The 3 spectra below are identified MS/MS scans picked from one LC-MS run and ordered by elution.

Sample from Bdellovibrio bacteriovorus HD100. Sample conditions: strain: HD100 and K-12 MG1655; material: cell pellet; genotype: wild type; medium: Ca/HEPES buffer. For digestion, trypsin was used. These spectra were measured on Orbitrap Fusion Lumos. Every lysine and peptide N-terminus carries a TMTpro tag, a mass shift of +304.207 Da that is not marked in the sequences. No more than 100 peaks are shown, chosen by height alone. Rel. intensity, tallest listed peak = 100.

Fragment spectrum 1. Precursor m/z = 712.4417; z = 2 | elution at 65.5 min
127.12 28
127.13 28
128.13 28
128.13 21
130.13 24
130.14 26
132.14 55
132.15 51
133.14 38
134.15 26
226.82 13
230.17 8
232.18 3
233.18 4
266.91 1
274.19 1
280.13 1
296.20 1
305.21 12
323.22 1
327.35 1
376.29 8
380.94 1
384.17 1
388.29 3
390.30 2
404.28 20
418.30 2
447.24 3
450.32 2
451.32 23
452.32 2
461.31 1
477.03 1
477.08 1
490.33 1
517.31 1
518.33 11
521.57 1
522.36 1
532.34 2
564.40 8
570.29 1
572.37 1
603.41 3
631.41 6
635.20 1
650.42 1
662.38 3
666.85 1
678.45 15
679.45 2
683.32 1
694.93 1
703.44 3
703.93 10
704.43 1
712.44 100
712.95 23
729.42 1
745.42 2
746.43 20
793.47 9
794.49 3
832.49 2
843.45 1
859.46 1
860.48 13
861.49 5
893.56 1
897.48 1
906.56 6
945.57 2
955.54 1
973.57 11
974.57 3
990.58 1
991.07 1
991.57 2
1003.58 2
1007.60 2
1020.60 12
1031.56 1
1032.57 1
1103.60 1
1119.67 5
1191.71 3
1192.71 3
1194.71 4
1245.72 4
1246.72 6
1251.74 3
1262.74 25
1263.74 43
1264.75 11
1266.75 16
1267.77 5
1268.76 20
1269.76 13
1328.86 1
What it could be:
  VNLDNLK: 0.99
Calculated mass: 1422.8692 Da
Measured neutral mass: 1422.869 Da
Residues the ladder does not order: none
Peak labels: 451.32 y1 +K, 564.40 y2 +L, 678.45 y3 +N, 793.47 y4 +D, 906.56 y5 +L, 1020.60 y6 +N, 404.28 b1 +V, 518.33 b2 +N, 631.41 b3 +L, 746.43 b4 +D, 860.48 b5 +N, 973.57 b6 +L, 1003.58 y6-NH3, 729.42 b4-NH3, 843.45 b5-NH3, 376.29 a1, 490.33 a2, 603.41 a3, 832.49 a5, 945.57 a6, 703.44 prec-H2O²⁺, 703.93 prec-NH3²⁺, 712.44 prec²⁺, 305.21 cleaved tag, 127.12 tag reporter, 127.13 tag reporter, 128.13 tag reporter, 128.13 tag reporter, 130.13 tag reporter, 130.14 tag reporter, 132.14 tag reporter, 132.15 tag reporter, 133.14 tag reporter, 134.15 tag reporter, 452.32 y1+i, 679.45 y3+i, 704.43 prec-NH3²⁺+i, 712.95 prec²⁺+i, 974.57 b6+i

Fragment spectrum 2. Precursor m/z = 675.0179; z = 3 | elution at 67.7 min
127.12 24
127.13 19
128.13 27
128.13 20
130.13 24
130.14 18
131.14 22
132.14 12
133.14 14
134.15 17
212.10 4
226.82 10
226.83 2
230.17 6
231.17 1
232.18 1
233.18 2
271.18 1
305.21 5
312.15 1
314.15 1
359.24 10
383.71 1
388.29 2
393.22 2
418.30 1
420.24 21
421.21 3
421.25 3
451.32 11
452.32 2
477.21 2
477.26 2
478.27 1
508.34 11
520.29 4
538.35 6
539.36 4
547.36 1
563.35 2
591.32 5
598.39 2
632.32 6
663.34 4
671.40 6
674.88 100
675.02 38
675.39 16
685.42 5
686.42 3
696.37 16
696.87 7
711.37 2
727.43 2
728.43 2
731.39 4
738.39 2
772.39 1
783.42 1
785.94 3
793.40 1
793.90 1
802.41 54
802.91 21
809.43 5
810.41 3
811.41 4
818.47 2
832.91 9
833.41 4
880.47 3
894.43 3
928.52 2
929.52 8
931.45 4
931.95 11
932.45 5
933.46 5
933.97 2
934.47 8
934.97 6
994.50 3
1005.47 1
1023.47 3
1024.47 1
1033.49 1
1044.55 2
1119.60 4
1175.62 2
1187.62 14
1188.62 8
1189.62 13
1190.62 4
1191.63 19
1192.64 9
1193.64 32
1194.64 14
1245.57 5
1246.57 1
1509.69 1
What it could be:
  DPDVIREYEQDALR: 0.99
Calculated mass: 2022.0343 Da
Measured neutral mass: 2022.032 Da
Residues the ladder does not order: P2-D3, I5-R6, Y8-E9, Q10-D11, A12-R14
Peak labels: 359.24 y3 +ALR, 894.43 y7, 1023.47 y8 +E, 696.37 y11²⁺ +VIR, 802.41 y13²⁺ +PD, 420.24 b1 +D, 632.32 b3 +PD, 731.39 b4 +V, 711.37 b9²⁺, 832.91 b11²⁺ +QD, 271.18 y2-NH3, 1005.47 y8-H2O, 793.40 y13-H2O²⁺, 793.90 y13-NH3²⁺, 675.02 prec³⁺, 312.15 int. PDV, 305.21 cleaved tag, 127.12 tag reporter, 127.13 tag reporter, 128.13 tag reporter, 128.13 tag reporter, 130.13 tag reporter, 130.14 tag reporter, 131.14 tag reporter, 132.14 tag reporter, 133.14 tag reporter, 134.15 tag reporter, 421.25 b1+i, 696.87 y11²⁺+i, 802.91 y13²⁺+i, 833.41 b11²⁺+i, 1024.47 y8+i

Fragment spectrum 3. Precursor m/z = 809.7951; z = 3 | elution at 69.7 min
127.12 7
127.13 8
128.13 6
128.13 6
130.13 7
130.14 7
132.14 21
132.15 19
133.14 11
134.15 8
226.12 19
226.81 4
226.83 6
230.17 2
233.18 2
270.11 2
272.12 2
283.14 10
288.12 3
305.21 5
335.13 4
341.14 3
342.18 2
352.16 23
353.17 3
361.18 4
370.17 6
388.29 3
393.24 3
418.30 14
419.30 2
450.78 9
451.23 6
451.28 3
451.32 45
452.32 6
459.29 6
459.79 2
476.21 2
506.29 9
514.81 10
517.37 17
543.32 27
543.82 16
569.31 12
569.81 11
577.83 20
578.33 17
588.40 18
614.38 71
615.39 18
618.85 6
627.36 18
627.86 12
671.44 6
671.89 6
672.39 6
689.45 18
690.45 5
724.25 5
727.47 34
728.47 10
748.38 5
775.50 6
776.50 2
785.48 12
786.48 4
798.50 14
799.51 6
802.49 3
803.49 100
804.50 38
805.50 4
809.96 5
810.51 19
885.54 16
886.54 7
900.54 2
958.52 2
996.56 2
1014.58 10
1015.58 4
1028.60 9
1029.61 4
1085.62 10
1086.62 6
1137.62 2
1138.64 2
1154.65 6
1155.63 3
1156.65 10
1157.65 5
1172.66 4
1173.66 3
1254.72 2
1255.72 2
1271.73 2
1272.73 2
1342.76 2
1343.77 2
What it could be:
  LVATNPQGSVAAESAIYK: 0.99
Calculated mass: 2426.3666 Da
Measured neutral mass: 2426.363 Da
Residues the ladder does not order: none
Peak labels: 451.32 y1 +K, 614.38 y2 +Y, 727.47 y3 +I, 798.50 y4 +A, 885.54 y5 +S, 1014.58 y6 +E, 543.32 y7²⁺ +A, 1156.65 y8 +A, 418.30 b1 +L, 517.37 b2 +V, 588.40 b3 +A, 689.45 b4 +T, 803.49 b5 +N, 900.54 b6 +P, 1028.60 b7 +Q, 1085.62 b8 +G, 1172.66 b9 +S, 1271.73 b10 +V, 1342.76 b11 +A, 996.56 y6-H2O, 671.44 b4-H2O, 785.48 b5-H2O, 1154.65 b9-H2O, 1155.63 b9-NH3, 775.50 a5, 226.12 int. PQ, 270.11 int. AES-H2O, 272.12 int. AAE, 283.14 int. PQG, 288.12 int. AES, 370.17 int. PQGS, 305.21 cleaved tag, 127.12 tag reporter, 127.13 tag reporter, 128.13 tag reporter, 128.13 tag reporter, 130.13 tag reporter, 130.14 tag reporter, 132.14 tag reporter, 132.15 tag reporter, 133.14 tag reporter, 134.15 tag reporter, 419.30 b1+i, 452.32 y1+i, 543.82 y7²⁺+i, 615.39 y2+i, 690.45 b4+i, 728.47 y3+i, 776.50 a5+i, 786.48 b5-H2O+i, 799.51 y4+i, 804.50 b5+i, 805.50 b5+2i, 886.54 y5+i, 1015.58 y6+i, 1029.61 b7+i, 1086.62 b8+i, 1157.65 y8+i, 1173.66 b9+i, 1272.73 b10+i